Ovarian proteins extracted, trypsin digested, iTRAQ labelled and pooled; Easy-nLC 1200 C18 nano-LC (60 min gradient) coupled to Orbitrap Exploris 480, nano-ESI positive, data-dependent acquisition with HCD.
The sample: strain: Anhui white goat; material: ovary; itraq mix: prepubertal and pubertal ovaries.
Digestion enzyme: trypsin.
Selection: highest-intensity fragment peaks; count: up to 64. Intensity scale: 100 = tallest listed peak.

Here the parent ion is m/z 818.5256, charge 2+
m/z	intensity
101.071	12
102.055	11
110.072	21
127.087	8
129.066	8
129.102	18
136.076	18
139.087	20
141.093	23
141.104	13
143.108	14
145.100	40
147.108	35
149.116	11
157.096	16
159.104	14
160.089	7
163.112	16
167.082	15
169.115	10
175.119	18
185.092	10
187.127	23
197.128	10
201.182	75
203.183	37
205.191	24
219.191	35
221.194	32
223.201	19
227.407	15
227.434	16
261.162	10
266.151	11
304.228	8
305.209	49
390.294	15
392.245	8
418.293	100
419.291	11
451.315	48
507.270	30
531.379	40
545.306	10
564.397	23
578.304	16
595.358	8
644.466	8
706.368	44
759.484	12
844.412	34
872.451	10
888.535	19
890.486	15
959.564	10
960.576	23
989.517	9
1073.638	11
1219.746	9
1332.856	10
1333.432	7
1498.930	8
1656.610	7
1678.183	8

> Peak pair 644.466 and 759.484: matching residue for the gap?
The interval measures 115.018 and matches aspartate (D), residue mass 115.027.

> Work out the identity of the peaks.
{"y1 +K(+304.21)": 451.32, "y2 +L": 564.40, "b1 +(+304.21)-L": 418.29, "b2 +L": 531.38, "b3 +L": 644.47, "b4 +D": 759.48, "b5 +E": 888.54, "b6 +A": 959.56, "a1": 390.29, "imm. E": 102.06, "intact tag": 305.21}

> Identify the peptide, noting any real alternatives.
(+304.21)-LLLDEAILK(+304.21) (99%)

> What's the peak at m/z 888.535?
m/z 888.535 corresponds to b5, i.e. the first 5 residues (LLLDE), charge 1+.

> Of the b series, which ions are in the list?
b1, b2, b3, b4, b5 and b6.

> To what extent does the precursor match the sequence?
Against the calculated m/z of 818.5289, the error is -4.0 ppm.